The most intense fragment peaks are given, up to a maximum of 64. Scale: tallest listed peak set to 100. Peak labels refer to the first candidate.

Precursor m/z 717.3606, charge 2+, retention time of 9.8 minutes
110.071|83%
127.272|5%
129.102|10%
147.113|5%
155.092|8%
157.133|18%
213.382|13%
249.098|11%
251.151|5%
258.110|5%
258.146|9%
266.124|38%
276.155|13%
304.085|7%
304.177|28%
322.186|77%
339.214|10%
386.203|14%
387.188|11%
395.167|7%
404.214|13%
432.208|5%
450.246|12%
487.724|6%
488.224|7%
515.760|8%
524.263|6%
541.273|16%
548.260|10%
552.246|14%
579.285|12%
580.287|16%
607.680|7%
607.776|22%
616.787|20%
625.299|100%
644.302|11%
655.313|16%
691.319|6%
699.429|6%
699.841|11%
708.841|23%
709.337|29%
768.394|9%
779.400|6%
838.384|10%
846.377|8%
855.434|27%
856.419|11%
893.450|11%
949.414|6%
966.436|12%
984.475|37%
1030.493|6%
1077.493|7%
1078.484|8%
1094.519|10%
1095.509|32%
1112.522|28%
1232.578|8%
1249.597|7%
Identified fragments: 147.113 -> y1+ +K, 276.155 -> y2+ +E, 404.214 -> y3+ +Q, 541.273 -> y4+ +H, 655.313 -> y5+ +N, 768.394 -> y6+ +I, 855.434 -> y7+ +S, 984.475 -> y8+ +E, 1112.522 -> y9+ +Q, 1249.597 -> y10+ +H, 625.299 -> y10++, 322.186 -> b3+ +AIH, 450.246 -> b4+ +Q, 579.285 -> b5+ +E, 779.400 -> b7+ +SI, 893.450 -> b8+ +N, 1030.493 -> b9+ +H, 515.760 -> b9++, 644.302 -> b11++ +QE, 129.102 -> y1-H2O+, 258.146 -> y2-H2O+, 386.203 -> y3-H2O+, 387.188 -> y3-NH3+, 1094.519 -> y9-H2O+, 1095.509 -> y9-NH3+, 548.260 -> y9-NH3++, 1232.578 -> y10-NH3+, 616.787 -> y10-NH3++, 304.177 -> b3-H2O+, 157.133 -> a2+, 708.841 -> precursor-NH3++, 251.151 -> int(IH), 258.110 -> int(QE), 266.124 -> int(HQ), 395.167 -> int(HQE), 110.071 -> immonium H, 709.337 -> precursor-NH3++ M+1
Call: AIHQESINHQEK
Estimated confidence: almost certain
PTMs: none
Elemental formula: C60H96N20O21
Mass error: +0.5 ppm
Explained intensity: 78%
Bonds covered: 10 of 11
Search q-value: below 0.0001
Neutral mass: 1432.707 Da
Order not fixed by the main ion series: A1-I2

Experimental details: The specimen is from Maribacter sp. MAR_2009_72. Experimental condition: strain: MAR_2009_72 (DSM 29384); material: cells; medium: HaHa_100V with 0.3 g/L casamino acids; treatment: galactose; dose: 2 g/L; time: harvest at OD600 0.25. Enzyme used for proteolysis: trypsin. The instrument was Q Exactive HF, and the fragmentation method was HCD.